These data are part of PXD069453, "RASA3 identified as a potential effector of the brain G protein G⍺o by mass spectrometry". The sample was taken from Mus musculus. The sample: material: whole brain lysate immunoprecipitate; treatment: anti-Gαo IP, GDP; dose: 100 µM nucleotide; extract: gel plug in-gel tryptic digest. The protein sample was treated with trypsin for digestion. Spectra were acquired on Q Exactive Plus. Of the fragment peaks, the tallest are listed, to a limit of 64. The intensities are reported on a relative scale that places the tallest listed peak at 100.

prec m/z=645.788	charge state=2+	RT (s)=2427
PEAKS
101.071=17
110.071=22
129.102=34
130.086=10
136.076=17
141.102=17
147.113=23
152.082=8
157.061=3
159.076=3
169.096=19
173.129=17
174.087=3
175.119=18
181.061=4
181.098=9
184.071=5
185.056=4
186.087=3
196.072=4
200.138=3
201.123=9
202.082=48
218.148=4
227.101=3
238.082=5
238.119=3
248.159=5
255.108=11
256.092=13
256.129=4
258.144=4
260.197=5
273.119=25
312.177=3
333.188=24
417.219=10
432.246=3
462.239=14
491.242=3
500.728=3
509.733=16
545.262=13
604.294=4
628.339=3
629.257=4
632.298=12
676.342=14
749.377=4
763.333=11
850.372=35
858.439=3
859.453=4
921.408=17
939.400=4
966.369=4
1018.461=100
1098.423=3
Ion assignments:
y1 +R 175.119
y3 +GT 333.188
y5 +PD 545.262
y6 +S 632.298
y7 +M 763.333
y8 +S 850.372
y9 +A 921.408
y10 +P 1018.461
y10(2+) 509.733
b2 +NS 202.082
b3 +A 273.119
y10-H2O(2+) 500.728
b2-H2O 184.071
b2-NH3 185.056
b3-H2O 255.108
b3-NH3 256.092
a2 174.087
int. AP-CO 141.102
int. SA 159.076
int. AP 169.096
int. SAP-H2O 238.119
int. SAP 256.129
Sequences that fit:
1) NSAPASMSPDGTR: 99%
Formula: C50H83N17O21S | Calculated monoisotopic mass: 1289.5670 Da | Share of listed intensity explained: 58% | Bond coverage: 9 of 12 | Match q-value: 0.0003 | Species: Mus musculus | Observed mass: 1289.561 Da | Residues whose order the peaks leave open: N1-S2, P9-D10, G11-T12